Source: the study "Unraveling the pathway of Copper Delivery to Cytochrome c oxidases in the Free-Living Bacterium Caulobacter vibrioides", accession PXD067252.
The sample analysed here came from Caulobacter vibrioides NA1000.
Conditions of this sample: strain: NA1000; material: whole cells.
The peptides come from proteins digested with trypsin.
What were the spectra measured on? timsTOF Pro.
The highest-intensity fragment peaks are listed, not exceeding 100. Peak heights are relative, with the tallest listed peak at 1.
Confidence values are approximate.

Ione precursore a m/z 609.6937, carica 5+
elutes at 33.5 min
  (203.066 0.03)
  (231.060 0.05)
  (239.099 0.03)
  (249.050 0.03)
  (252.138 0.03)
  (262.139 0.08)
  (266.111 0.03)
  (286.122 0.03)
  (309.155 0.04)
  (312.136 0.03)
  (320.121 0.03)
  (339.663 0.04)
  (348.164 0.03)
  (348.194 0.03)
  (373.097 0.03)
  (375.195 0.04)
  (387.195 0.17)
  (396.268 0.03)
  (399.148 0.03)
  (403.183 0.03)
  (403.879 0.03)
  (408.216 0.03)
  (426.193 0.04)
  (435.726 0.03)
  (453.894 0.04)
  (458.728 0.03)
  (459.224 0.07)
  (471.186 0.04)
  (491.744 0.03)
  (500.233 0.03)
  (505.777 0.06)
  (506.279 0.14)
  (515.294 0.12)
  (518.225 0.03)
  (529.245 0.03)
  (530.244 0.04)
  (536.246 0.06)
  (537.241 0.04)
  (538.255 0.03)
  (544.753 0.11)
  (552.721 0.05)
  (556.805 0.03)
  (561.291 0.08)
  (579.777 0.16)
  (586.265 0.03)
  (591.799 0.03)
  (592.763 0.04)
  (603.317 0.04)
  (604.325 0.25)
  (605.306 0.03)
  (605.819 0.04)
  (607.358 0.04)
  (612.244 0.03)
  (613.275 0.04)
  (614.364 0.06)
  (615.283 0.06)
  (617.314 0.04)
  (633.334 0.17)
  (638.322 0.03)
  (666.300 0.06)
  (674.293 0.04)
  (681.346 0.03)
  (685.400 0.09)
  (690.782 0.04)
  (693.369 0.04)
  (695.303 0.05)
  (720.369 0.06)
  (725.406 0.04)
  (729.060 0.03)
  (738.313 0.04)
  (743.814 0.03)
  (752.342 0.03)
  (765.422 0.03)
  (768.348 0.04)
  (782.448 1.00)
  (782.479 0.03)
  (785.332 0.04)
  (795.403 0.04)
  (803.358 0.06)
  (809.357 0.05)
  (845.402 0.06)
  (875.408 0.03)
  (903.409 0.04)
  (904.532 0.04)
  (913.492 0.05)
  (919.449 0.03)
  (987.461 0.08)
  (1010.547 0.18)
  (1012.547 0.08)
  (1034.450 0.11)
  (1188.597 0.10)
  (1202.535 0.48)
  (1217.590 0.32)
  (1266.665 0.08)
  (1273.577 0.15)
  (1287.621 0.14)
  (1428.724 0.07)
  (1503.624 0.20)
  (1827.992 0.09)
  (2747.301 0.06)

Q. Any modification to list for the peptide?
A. No, none to report.

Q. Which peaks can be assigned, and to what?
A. 387.195 y3+ +PDR | 515.294 y4+ +K | 614.364 y5+ +V | 685.400 y6+ +A | 782.448 y7+ +P | 913.492 y8+ +M | 1010.547 y9+ +P | 505.777 y9++ | 633.334 y12++ +GPT | 1428.724 y13+ +Y | 231.060 b2+ +DD | 399.148 b4+ +AP | 552.721 b11++ | 695.303 b14++ +IGD | 1503.624 b15+ +N | 765.422 y7-NH3+ | 743.814 b15-NH3++ | 203.066 a2+ | 403.183 internal AGHH | 529.245 internal PAMTAG

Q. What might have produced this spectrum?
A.
- DDAPAMTAGHHIGDNIYGPTPMPAVKPDR, 0.99

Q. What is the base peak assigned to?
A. The signal at m/z 782.448 is annotated y7+: the last 7 residues (PAVKPDR), charge 1+.